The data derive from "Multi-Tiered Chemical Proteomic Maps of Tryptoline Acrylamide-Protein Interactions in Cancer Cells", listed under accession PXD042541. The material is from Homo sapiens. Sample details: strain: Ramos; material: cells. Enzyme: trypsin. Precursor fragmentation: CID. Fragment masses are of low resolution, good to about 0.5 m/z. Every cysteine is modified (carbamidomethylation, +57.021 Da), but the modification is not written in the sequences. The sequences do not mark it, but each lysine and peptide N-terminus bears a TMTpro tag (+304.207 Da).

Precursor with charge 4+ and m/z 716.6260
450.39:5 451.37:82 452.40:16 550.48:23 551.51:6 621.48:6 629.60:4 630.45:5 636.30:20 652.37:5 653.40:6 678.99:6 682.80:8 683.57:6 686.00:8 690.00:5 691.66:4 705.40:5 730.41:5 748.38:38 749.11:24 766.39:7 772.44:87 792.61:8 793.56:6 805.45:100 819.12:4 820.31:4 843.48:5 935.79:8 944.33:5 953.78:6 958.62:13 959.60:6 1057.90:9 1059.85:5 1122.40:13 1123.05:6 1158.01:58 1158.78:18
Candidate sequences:
1) MFFLDPSDLDVERDEEAVK (99%)
Modified residues: only the fixed ones
Formula: C115[13C]14H201N25[15N]4O41S
Monoisotopic mass: 2862.4607 Da
Error: +5.0 ppm
Bond coverage: 10 of 18
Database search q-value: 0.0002
Taxon: Homo sapiens
Order not fixed by the main ion series: M1-F3, P6-L9, V11-R13, D14-E15
Identified fragments:
ion	m/z
y1 +K	451.37
y2 +V	550.48
y3 +A	621.48
y9^2+	690.00
y14^2+	953.78
y14^3+	636.30
b3 +MFF	730.41
b4 +L	843.48
b5 +D	958.62
b9^2+	686.00
b13^2+	935.79
b15^2+ +DE	1057.90
b16^2+ +E	1122.40
b17^2+ +A	1158.01
y1 13C	452.40
y2 13C	551.51
b5 13C	959.60